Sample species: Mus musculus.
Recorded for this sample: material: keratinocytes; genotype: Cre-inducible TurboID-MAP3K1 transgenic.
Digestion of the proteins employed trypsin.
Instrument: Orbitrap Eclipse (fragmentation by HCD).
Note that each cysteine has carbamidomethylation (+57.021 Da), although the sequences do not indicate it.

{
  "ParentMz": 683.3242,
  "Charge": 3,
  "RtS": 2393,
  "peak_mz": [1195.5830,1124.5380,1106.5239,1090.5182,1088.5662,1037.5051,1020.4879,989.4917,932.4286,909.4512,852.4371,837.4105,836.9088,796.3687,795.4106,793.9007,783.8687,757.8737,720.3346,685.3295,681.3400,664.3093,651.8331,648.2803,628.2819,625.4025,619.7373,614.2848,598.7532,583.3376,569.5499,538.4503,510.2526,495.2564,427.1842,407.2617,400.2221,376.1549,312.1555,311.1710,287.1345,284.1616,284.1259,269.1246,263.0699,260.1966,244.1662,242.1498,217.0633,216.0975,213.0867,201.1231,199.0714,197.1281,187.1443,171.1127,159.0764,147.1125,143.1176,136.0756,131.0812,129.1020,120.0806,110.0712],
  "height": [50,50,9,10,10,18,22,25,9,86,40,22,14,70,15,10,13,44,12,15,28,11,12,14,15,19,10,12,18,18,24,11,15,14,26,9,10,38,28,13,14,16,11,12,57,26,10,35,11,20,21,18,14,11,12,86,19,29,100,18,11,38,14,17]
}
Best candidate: M[Oxidation]DISAPDVDVHGPDWHLK, probability 99%
Mods: oxidation on M1 | Explained intensity: 35% | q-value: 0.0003
Ions assigned: 263.0699 (b2), 757.8737 (y13²⁺), 852.4371 (y7), 129.1020 (y1-H2O), 376.1549 (b3), 147.1125 (y1), 312.1555 (b3-CH4SO), 681.3400 (y5-NH3), 260.1966 (y2), 427.1842 (internal-PDVD), 989.4917 (y8), 837.4105 (y15²⁺ isotope), 583.3376 (y4), 110.0712 (immonium H), 795.4106 (y6), 495.2564 (y8²⁺), 836.9088 (y15²⁺), 199.0714 (b2-CH4SO), 651.8331 (y11²⁺), 284.1259 (internal-APD), 1088.5662 (y9)
Probable co-eluting peptide: AVASQLDCNFLK/2 at m/z 683.34, with 171.1127 (b2), 242.1498 (b3), 796.3687 (y6), 909.4512 (y7), 1037.5051 (y8), 1124.5380 (y9), 1195.5830 (y10)